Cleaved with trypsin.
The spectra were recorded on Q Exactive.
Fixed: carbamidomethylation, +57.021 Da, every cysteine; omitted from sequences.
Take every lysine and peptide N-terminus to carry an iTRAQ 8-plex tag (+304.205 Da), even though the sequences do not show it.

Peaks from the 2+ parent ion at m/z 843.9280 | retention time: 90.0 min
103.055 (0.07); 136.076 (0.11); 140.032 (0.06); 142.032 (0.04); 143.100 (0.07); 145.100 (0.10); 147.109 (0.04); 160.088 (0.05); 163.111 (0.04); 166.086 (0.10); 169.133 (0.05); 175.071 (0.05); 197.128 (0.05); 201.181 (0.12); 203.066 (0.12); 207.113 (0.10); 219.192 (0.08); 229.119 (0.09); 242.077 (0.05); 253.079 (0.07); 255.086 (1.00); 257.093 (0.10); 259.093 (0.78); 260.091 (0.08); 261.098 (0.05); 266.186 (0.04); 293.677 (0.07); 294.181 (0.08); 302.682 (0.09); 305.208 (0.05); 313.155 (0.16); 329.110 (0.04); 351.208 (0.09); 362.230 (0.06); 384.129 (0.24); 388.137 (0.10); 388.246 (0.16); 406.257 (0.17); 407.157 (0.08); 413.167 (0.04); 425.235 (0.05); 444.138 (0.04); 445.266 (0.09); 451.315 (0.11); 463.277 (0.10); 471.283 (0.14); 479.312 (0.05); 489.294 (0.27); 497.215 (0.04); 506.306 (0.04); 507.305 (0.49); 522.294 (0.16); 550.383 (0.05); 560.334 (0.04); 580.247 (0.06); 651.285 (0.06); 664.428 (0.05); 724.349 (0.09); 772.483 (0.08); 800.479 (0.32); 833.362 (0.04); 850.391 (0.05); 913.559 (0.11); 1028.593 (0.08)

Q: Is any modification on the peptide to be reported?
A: The answer is no.

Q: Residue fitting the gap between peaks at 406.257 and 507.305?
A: That is a gap of 101.048, so it matches threonine (T) (residue mass 101.048).

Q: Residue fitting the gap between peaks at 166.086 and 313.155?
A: The spacing of 147.069 matches phenylalanine (F), whose residue mass is 147.068.

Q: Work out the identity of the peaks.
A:
y1+	166.086
int(PPV)	294.181
y2+	313.155
b1+	406.257
int(DGSF)	407.157
int(PVLD)	425.235
a2+	479.312
b2-H2O+	489.294
b2+	507.305
int(PPVLD)	522.294
a5+	772.483
b5+	800.479
b6+	913.559
b7+	1028.593

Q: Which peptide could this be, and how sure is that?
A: TTPPVLDSDGSFF
Reliability: 0.99

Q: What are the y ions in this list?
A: y1 and y2.